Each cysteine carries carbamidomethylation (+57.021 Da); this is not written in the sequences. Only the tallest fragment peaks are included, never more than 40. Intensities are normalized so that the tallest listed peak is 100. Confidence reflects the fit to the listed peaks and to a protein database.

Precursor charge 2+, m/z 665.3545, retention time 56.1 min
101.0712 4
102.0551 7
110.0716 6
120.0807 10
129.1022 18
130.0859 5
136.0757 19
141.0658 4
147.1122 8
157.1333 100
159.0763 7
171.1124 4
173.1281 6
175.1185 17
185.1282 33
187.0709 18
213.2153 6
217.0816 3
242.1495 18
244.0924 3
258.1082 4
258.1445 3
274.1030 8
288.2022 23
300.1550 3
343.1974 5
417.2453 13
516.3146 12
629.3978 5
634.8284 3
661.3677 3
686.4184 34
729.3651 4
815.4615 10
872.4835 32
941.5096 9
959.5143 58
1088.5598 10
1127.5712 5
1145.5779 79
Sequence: AIGESGEGLVELR 99%
Mods: none
Molecular formula: C56H96N16O21
Matched intensity: 82%
Cleavages seen: 11 of 12
From protein: Prohibitin (DPMN_007351, A0A9D4RVY5)
Position in protein: 173-185
Organism: Dreissena polymorpha
Residues the ladder does not order: A1-I2
Annotation: 102.0551 immonium E; 157.1333 a2; 159.0763 internal-GE-CO; 171.1124 internal-IG; 175.1185 y1; 185.1282 b2; 187.0709 internal-GE; 217.0816 internal-ES; 242.1495 b3; 244.0924 internal-GEG; 274.1030 internal-GES; 288.2022 y2; 300.1550 internal-IGE; 417.2453 y3; 516.3146 y4; 629.3978 y5; 686.4184 y6; 815.4615 y7; 872.4835 y8; 941.5096 y9-H2O; 959.5143 y9; 1088.5598 y10; 1127.5712 y11-H2O; 1145.5779 y11

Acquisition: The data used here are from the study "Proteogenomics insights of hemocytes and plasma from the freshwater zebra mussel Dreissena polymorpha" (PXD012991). The biological source of the sample is Dreissena polymorpha. Digestion: trypsin. MS instrument: Q Exactive.